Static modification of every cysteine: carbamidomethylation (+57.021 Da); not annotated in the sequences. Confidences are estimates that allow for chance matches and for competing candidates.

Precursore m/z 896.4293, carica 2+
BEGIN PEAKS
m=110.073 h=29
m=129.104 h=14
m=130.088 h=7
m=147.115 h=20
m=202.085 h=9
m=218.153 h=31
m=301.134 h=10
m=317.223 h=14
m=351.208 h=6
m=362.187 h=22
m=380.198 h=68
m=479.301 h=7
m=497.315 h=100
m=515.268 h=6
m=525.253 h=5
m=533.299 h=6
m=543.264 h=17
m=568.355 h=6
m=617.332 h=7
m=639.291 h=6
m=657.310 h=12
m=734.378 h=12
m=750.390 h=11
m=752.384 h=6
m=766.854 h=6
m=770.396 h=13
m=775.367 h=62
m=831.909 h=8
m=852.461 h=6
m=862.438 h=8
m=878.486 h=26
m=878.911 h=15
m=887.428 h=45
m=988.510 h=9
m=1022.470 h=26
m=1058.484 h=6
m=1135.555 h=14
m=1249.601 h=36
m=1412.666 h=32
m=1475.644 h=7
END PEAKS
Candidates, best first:
* ELHYNLCQSNSEVAK	99%
Monoisotopic mass: 1790.8257 Da
Precursor error: +10.2 ppm
Bonds covered: 12 of 14
Protein match: Pyrroline-5-carboxylate reductase (proC, A0AAW9JUV1)
Residues: 53-67
Taxon: Carnobacterium maltaromaticum
Observed mass: 1790.844 Da
Assignments: 110.073 immonium H, 129.104 y1-H2O, 130.088 y1-NH3, 147.115 y1, 202.085 int SN, 218.153 y2, 301.134 int HY, 317.223 y3, 362.187 b3-H2O, 380.198 b3, 515.268 a4, 525.253 b4-H2O, 533.299 y5, 543.264 b4, 639.291 b5-H2O, 657.310 b5, 734.378 y7, 752.384 b6-H2O, 766.854 y13-NH3 2+, 770.396 b6, 775.367 y13 2+, 831.909 y14 2+, 862.438 y8, 887.428 parent-H2O 2+, 1022.470 y9, 1058.484 b8, 1135.555 y10, 1249.601 y11, 1412.666 y12, 1475.644 b12

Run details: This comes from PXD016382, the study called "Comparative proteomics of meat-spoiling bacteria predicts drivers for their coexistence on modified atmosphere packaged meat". Sample details: material: bacterial cells; medium: meat simulation medium; time: exponential growth phase. Digestion: trypsin. Spectra were recorded on Q Exactive HF-X using HCD fragmentation.